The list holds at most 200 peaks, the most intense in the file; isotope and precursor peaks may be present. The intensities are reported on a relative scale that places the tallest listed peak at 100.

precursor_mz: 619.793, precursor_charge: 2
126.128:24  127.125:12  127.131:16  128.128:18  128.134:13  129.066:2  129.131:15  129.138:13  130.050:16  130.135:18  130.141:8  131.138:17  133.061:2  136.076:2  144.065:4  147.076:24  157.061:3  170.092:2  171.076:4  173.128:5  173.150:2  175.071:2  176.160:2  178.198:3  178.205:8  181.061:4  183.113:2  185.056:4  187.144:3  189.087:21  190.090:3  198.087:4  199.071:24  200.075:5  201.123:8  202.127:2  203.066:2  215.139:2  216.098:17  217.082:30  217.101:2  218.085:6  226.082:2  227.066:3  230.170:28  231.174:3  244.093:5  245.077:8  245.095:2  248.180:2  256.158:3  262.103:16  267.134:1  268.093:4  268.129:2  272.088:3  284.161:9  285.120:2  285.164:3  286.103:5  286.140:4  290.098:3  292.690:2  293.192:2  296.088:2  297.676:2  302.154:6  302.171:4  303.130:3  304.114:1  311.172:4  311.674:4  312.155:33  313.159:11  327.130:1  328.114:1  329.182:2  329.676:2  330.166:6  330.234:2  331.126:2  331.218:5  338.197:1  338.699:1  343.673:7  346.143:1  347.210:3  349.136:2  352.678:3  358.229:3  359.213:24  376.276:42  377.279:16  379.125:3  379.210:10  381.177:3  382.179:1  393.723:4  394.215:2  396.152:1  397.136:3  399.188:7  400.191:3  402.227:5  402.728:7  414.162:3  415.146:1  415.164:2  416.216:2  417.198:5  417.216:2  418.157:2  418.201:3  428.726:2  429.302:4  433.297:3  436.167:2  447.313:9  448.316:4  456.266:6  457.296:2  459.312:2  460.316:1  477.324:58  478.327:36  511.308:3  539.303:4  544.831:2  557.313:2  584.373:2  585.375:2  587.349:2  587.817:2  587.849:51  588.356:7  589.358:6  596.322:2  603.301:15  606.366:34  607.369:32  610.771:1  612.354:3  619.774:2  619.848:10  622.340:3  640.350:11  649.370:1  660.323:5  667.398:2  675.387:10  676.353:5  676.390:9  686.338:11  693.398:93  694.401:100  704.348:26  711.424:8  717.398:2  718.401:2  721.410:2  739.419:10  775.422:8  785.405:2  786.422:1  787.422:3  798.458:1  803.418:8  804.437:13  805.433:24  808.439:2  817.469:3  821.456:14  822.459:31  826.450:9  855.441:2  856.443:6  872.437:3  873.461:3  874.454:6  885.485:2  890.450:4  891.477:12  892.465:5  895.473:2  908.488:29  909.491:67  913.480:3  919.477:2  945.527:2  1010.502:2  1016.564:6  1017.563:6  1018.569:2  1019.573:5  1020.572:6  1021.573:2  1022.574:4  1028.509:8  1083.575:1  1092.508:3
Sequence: [+229.1629]-EPM[+15.9949]TVSSDQ, 90%
Modified residues: a TMT 6/10/11-plex tag on the N-terminus and oxidation on M3; Molecular formula: C47[13C]4H84N11[15N]O21S; Theoretical neutral mass: 1237.5699 Da; Matched intensity: 25%; Cleavages seen: 8 of 8; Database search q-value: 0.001; Protein match: Carbonic anhydrase 3 (Ca3, P16015); Protein's organism: Mus musculus; Stretches of unproven order: none
Interpreted peaks:
ion	m/z
tag reporter	126.128
tag reporter	127.125
tag reporter	127.131
tag reporter	128.128
tag reporter	128.134
y(1)-H2O+	129.066
tag reporter	129.131
tag reporter	129.138
tag reporter	130.135
tag reporter	130.141
tag reporter	131.138
y(1)+	147.076
tag ion	230.170
tag ion iso1	231.174
y(2)-H2O+	244.093
y(2)-NH3+	245.077
y(2)+	262.103
y(3)-H2O+	331.126
a(1)+	331.218
y(3)+	349.136
b(1)+	359.213
y(4)-H2O+	418.157
y(4)+	436.167
b(2)+	456.266
b(3)-CH4SO+	539.303
b(3)+	603.301
b(4)-CH4SO+	640.350
a(4)+	676.353
b(4)-H2O+	686.338
b(4)+	704.348
b(5)-CH4SO+	739.419
a(5)+	775.422
b(5)-H2O+	785.405
b(5)+	803.418
b(6)-CH4SO+	826.450
b(6)-H2O+	872.437
b(6)+	890.450
b(7)-CH4SO+	913.480
b(8)-CH4SO+	1028.509
b(8)+	1092.508

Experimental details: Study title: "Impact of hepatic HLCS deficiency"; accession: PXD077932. The sample comes from Mus musculus. Sample conditions: run type: fraction series; material: liver; genotype: Hlcs floxed; time: 24 h fasted; tmt mix: eGFP-injected control and iCre-injected Hlcs liver knockout; fraction: 19. Digestion of the proteins employed trypsin. Data were collected with HCD fragmentation on Orbitrap Fusion Lumos.